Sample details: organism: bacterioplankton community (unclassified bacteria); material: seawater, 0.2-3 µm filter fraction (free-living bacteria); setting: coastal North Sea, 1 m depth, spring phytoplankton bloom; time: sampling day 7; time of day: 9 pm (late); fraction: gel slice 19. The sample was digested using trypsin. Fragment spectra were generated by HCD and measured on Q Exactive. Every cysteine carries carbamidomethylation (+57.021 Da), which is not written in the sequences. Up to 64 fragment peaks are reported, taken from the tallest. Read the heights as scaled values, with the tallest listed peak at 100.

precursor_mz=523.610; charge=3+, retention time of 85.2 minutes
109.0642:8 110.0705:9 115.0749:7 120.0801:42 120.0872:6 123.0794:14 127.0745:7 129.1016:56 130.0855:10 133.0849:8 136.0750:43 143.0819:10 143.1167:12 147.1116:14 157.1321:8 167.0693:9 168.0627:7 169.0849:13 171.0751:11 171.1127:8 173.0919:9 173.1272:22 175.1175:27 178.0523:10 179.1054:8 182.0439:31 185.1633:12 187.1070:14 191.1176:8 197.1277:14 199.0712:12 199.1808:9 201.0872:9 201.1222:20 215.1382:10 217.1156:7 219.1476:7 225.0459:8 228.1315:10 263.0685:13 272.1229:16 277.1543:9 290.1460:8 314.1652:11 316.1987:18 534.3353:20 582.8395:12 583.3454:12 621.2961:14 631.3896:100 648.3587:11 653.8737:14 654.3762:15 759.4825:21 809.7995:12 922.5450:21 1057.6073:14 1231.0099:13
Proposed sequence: DM(+15.99)AAELYKPFVIR [0.99]
Modified residues: oxidation on M2
Theoretical neutral mass: 1567.8069 Da
Cleavages seen: 7 of 12
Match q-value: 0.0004
Stretches of unproven order: D1-M2, E5-L6, F10-I12
Labelled peaks: 120.08 immonium F, 136.08 immonium Y, 175.12 y1, 199.07 b2-CH4SO, 263.07 b2, 272.12 internal AAE, 316.20 y5²⁺, 534.34 y4, 582.84 y9²⁺, 583.35 y9²⁺ isotope, 631.39 y5, 653.87 y11²⁺, 654.38 y11²⁺ isotope, 759.48 y6, 922.55 y7